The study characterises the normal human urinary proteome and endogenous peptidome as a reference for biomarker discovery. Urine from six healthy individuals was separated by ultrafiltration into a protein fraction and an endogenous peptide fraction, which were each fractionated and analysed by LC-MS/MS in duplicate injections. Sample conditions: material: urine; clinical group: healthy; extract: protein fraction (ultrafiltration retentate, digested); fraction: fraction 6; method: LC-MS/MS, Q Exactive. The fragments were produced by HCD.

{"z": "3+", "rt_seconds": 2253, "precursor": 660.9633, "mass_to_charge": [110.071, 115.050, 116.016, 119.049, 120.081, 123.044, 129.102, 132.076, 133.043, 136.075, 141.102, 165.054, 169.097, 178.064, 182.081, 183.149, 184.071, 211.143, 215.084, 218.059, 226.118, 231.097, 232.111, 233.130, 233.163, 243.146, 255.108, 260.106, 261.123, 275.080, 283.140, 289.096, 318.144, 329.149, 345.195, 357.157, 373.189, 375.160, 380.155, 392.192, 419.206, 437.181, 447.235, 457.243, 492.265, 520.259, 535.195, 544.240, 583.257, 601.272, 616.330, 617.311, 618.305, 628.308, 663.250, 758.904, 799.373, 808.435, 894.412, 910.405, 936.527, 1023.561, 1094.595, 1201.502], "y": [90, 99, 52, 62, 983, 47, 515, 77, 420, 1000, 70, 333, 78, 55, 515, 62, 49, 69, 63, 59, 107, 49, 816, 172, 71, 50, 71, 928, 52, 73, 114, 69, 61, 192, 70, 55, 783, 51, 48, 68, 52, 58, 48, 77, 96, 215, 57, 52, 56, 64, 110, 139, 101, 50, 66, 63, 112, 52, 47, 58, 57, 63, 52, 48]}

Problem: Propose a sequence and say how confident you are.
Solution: C[+57.0215]VLFPYGGC[+57.0215]QGNGNKFY (very high, 99%)

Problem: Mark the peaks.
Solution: 115.050 internal GG, 120.081 Imm-F, 133.043 a1, 136.075 Imm-Y, 182.081 y1, 218.059 internal GC[+57.0215], 232.111 a2, 243.146 internal NK, 260.106 b2, 261.123 internal PY, 275.080 internal GGC[+57.0215], 289.096 internal C[+57.0215]Q, 318.144 internal PYG, 329.149 y2, 345.195 a3, 373.189 b3, 447.235 internal GNKF, 457.243 y3, 492.265 a4, 520.259 b4, 535.195 internal PYGGC[+57.0215], 617.311 b5, 628.308 y5, 663.250 internal PYGGC[+57.0215]Q, 799.373 y7, 894.412 b8, 910.405 y8-NH3, 1201.502 y11